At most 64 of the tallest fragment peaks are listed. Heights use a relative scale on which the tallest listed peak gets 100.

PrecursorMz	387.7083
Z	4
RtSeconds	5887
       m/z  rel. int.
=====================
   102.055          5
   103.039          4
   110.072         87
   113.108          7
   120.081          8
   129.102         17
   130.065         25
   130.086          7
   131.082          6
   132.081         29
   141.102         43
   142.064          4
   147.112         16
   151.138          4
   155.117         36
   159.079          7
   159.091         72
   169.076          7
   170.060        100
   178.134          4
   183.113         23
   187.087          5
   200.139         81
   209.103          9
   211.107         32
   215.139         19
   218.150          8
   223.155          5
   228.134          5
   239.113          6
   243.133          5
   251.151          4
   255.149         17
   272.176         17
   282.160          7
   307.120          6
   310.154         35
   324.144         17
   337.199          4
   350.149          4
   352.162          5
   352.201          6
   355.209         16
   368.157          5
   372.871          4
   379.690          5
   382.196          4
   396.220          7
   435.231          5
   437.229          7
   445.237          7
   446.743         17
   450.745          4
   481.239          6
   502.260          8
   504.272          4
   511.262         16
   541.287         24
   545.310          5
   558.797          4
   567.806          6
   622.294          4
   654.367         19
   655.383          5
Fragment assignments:
m/z 147.11: y1+ +K
m/z 218.15: y2+ +A
m/z 355.21: y3+ +H
m/z 541.29: y4+ +W
m/z 654.37: y5+ +I
m/z 396.22: y6++ +H
m/z 446.74: y7++ +T
m/z 511.26: y8++ +E
m/z 567.81: y9++ +L
m/z 228.13: b2+ +NI
m/z 504.27: b8++
m/z 129.10: y1-H2O+
m/z 130.09: y1-NH3+
m/z 337.20: y3-H2O+
m/z 502.26: y8-H2O++
m/z 558.80: y9-H2O++
m/z 211.11: b2-NH3+
m/z 200.14: a2+
m/z 209.10: int. HA
m/z 215.14: int. LE-CO
m/z 223.16: int. HI-CO
m/z 239.11: int. TH
m/z 243.13: int. LE
m/z 251.15: int. HI
m/z 324.14: int. WH
m/z 350.15: int. ETH-H2O
m/z 368.16: int. ETH
m/z 437.23: int. HIW
m/z 481.24: int. LETH
m/z 102.06: immonium E
m/z 110.07: immonium H
m/z 159.09: immonium W
Best hit: NIWLETHIWHAK (99%)
Modified residues: none | Molecular formula: C74H106N20O17 | Mass error: -0.3 ppm | Bonds covered: 10 of 11 | From protein: Ribonucleases P/MRP protein subunit POP1 (POP1, Q99575) | Residues: 199-210 | Protein's organism: Homo sapiens | Precursor neutral mass: 1546.804 Da

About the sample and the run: Sampled organism(s): Homo sapiens. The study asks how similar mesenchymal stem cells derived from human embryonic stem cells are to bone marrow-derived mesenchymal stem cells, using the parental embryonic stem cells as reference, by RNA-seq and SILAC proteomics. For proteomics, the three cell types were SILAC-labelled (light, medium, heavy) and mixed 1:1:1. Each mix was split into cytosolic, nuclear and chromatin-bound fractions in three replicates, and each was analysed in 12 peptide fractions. Recorded for this sample: material: cultured cells; method: SILAC triplex (light, medium, heavy), Q Exactive HCD DDA; mixed cell types: embryonic stem cells, embryonic stem cell-derived MSC, bone marrow-derived MSC; extract: nuclear protein fraction; fraction: 8. Digestion of the proteins employed trypsin. Note that fragmentation was by HCD.